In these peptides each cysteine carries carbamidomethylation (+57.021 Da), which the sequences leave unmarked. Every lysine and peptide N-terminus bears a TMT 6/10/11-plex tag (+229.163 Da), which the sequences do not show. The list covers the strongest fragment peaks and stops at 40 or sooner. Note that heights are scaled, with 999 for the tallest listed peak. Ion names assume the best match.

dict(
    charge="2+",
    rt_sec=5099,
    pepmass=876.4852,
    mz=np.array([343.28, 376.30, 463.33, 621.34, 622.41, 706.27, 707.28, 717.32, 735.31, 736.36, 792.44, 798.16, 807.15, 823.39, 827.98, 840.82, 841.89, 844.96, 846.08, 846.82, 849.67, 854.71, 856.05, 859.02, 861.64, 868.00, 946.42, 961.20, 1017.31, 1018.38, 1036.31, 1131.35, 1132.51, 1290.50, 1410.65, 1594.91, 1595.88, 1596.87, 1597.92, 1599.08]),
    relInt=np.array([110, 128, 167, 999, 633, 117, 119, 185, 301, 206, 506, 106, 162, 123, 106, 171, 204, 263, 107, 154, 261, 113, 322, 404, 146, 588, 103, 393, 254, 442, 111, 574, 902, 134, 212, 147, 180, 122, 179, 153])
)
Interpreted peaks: 376.30 [y1 +K]; 463.33 [y2 +S]; 706.27 [y4 +NE]; 807.15 [y5 +T]; 1017.31 [y7 +PL]; 1131.35 [y8 +N]; 343.28 [b1 +L]; 621.34 [b3 +YD]; 735.31 [b4 +N]; 717.32 [b4-18]; 707.28 [a4]
Sequence: LYDNPLTNESK
Posterior probability: 0.99
PTMs: only the fixed ones
Molecular formula: C72[13C]8H128N16[15N]2O25
Monoisotopic mass: 1750.9507 Da
Precursor error: +2.9 ppm
Backbone bonds with an ion: 7 of 10
Source protein: N-alpha-acetyltransferase 16, NatA auxiliary subunit (NAA16, Q6N069)
Organism: Homo sapiens
Observed mass: 1750.956 Da

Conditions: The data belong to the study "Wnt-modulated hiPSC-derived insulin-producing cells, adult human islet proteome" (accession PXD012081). Sample organism: Homo sapiens. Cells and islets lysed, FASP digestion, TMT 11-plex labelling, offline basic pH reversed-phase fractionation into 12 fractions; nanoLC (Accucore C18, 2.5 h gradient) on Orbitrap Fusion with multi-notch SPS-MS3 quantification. Experimental condition: run type: fraction series; material: hiPSC-derived pancreatic endocrine cells and adult pancreatic islets (mixed in TMT pool); extract: basic pH reversed-phase peptide fraction. The peptides result from digestion with trypsin. Acquired on Orbitrap Fusion with CID. Fragment m/z values are accurate only to about 0.5.